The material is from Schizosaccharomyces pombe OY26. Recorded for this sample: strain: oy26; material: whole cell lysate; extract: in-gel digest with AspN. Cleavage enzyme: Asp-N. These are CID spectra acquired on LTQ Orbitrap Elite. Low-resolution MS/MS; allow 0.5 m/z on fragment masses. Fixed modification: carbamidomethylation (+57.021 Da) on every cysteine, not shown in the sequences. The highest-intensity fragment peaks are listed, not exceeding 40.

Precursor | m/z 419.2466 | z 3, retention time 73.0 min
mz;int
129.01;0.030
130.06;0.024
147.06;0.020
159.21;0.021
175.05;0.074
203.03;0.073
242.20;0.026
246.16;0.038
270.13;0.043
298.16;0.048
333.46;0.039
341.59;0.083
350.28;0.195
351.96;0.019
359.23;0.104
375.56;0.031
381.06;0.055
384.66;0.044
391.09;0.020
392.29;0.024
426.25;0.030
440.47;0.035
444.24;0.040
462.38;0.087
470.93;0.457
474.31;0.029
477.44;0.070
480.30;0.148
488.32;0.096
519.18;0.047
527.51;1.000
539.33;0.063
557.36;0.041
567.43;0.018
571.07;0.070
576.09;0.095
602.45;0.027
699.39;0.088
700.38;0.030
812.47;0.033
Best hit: DSLKIPNELVK
Certainty: secure
Explained intensity: 77%
Cleavages seen: 10 of 10
From protein: Putative glutathione S-transferase C1183.02 (SPCC1183.02, O74830)
Position in protein: 140-150
Taxon: Schizosaccharomyces pombe
Matched peaks: y9++ 527.51, y8++ 470.93, y6++ 350.28, y3+ 359.23, y4+ 488.32, y6+ 699.39, y6-NH3++ or y6-H2O++ 341.59, a2+ 175.05, b2+ 203.03, y10++ 571.07, b5-H2O+ 539.33, b3-H2O+ 298.16, b7++ 384.66, b5-H2O++ 270.13, b5+ 557.36, b4+ 444.24, y2+ 246.16, y7+ 812.47, y6+ iso1 700.38, b4-H2O+ 426.25, y5+ 602.45, y1+ 147.06